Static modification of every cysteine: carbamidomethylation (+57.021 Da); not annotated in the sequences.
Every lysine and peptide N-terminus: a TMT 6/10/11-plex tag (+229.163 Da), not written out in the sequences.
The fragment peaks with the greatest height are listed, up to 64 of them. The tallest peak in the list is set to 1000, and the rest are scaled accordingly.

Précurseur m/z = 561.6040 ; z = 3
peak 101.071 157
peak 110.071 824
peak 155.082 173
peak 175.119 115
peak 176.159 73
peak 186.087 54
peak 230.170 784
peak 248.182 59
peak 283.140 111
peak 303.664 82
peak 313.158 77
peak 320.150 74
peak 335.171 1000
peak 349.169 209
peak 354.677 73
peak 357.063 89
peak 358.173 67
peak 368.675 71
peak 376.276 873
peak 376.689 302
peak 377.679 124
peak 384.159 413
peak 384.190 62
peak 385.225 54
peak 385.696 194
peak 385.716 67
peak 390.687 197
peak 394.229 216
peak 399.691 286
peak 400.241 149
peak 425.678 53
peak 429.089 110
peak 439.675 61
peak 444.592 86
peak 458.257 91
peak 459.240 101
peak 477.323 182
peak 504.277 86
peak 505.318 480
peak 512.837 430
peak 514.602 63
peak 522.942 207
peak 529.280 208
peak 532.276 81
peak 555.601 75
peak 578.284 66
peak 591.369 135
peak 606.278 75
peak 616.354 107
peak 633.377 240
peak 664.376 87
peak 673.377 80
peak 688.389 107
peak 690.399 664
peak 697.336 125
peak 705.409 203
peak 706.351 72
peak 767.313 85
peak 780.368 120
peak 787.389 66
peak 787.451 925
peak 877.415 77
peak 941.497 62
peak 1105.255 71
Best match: TSCHT(ph)PGQEK (0.70); alternatively T(ph)SCHTPGQEK (0.15); alternatively TS(ph)CHTPGQEK (0.10)
These differ only in where the modification sits.
Peak identities, assuming the first: 376.276 is y1, 505.318 is y2, 633.377 is y3, 690.399 is y4, 787.451 is y5, 394.229 is y5²⁺, 578.284 is b3, 358.173 is b4²⁺, 616.354 is y3-NH3, 673.377 is y4-NH3, 385.225 is y5-H2O²⁺, 385.716 is y5-NH3²⁺, 504.277 is y7-H3PO4²⁺, 400.241 is b2-H2O, 349.169 is b4-H2O²⁺, 399.691 is b5-H3PO4²⁺, 439.675 is b5-H2O²⁺, 555.601 is prec-H2O³⁺, 155.082 is int PG, 186.087 is int GQ, 283.140 is int PGQ, 101.071 is imm Q, 110.071 is imm H, 230.170 is tag ion

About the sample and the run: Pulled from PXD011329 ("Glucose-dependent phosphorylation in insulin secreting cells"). The origin of the sample is Rattus norvegicus. Sample details: strain: INS-1E; material: cell lysate; medium: Krebs-Ringer bicarbonate HEPES buffer; extract: TiO2 phosphopeptide-enriched; multiplexed conditions: high glucose 16.7 mM and low glucose 2.5 mM at 5, 30 and 60 min. The enzyme used for digestion was trypsin. Instrument: LTQ Orbitrap Elite.